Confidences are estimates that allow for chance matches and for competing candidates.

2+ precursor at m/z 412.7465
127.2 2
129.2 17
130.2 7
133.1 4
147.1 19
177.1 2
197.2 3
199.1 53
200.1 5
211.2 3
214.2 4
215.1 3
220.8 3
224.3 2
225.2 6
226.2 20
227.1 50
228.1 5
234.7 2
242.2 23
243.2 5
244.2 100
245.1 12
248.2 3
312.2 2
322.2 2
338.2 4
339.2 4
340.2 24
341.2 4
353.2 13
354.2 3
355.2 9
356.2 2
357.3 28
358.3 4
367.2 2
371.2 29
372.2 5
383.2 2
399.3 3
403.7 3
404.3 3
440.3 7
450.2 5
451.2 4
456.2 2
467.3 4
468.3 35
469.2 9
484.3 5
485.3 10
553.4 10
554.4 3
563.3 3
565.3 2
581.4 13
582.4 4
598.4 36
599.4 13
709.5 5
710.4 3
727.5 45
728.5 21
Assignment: PEIQLPK (confidence 0.60) or EPIQLPK (confidence 0.15)
Neutral mass: 823.478 Da
Peak identities (top candidate):
y1	147.1
y2	244.2
y3	357.3
y4	485.3
y5	598.4
y6	727.5
b2	227.1
b3	340.2
b4	468.3
b5	581.4
y1-H2O	129.2
y2-H2O	226.2
y3-H2O	339.2
y6-H2O	709.5
y6-H2O^2+	355.2
b3-H2O	322.2
b4-H2O	450.2
b5-H2O	563.3
a2	199.1
a3	312.2
a4	440.3
a5	553.4
y3 isotope	358.3
b4 isotope	469.2
b5 isotope	582.4
y5 isotope	599.4
y6 isotope	728.5

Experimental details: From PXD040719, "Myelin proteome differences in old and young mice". Sample from Mus musculus. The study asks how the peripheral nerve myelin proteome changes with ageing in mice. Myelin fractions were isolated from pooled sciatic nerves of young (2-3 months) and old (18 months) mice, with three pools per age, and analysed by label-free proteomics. Sample details: strain: C57BL/6J; material: sciatic nerve myelin fraction (pooled nerves); extract: myelin isolated by sucrose gradient ultracentrifugation. Proteolytic enzyme: trypsin. Run on Orbitrap Fusion Lumos, fragmented with HCD. Fragment tolerance: 0.5 m/z.